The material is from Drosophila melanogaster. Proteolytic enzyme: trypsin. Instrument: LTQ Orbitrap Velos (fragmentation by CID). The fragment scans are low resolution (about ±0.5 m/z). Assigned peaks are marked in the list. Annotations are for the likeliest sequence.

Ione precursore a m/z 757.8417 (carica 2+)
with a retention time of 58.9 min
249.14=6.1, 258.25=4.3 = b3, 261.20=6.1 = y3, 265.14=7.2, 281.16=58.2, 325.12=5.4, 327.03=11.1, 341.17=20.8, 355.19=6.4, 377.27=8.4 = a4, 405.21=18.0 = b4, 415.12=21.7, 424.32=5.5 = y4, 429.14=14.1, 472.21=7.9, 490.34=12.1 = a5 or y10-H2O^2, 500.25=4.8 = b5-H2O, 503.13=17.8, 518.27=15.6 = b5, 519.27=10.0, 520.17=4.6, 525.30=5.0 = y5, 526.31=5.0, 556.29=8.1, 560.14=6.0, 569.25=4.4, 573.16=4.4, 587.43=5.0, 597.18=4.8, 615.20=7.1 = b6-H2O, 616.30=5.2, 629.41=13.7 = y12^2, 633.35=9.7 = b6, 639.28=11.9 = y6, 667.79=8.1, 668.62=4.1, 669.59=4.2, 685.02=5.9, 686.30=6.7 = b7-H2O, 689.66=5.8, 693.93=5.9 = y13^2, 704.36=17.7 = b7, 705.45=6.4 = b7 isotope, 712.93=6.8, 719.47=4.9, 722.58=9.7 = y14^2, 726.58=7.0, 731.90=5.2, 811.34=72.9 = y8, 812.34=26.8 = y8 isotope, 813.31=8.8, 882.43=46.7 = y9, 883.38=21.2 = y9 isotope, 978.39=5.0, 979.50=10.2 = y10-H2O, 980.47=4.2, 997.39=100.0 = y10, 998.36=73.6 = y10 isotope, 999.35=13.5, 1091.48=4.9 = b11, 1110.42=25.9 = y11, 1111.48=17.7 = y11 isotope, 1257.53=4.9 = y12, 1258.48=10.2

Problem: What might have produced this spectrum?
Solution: {"AGEFIDAGDNTYGGK": "firm"}

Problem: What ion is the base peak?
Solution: That peak, m/z 997.39, is y10: the last 10 residues (DAGDNTYGGK), charge 1+.

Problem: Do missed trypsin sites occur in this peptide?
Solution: No.